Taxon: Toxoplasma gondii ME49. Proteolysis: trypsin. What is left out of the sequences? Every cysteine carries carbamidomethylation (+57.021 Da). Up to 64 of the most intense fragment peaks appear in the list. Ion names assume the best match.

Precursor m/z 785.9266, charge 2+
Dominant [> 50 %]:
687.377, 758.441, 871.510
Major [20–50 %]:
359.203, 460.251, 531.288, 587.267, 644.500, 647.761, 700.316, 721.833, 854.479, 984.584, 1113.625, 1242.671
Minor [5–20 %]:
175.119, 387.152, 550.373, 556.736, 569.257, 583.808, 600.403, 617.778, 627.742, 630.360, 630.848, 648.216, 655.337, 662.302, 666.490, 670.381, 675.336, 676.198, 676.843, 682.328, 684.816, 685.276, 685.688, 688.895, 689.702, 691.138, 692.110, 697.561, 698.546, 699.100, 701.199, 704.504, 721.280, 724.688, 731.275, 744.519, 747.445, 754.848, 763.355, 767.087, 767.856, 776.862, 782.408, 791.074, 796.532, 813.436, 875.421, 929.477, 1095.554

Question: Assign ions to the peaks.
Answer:
- 175.119: y1 +R
- 359.203: y3 +PS
- 460.251: y4 +T
- 531.288: y5 +A
- 630.360: y6 +V
- 687.377: y7 +G
- 984.584: y10 +LIA
- 1113.625: y11 +E
- 1242.671: y12 +E
- 587.267: b5
- 813.436: b7 +LI
- 854.479: y9-NH3
- 569.257: b5-H2O
- 387.152: int(QEE)

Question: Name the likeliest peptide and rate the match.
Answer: LSQEELIAGVATPSR
Confidence: confident, 99%
Competing matches: nothing close

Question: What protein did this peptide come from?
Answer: Transmembrane protein (TGME49_311230, A0A125YPQ0), residues 3926 to 3940.

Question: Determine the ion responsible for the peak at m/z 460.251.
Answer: m/z 460.251 is y4: the last 4 residues (TPSR), charge 1+.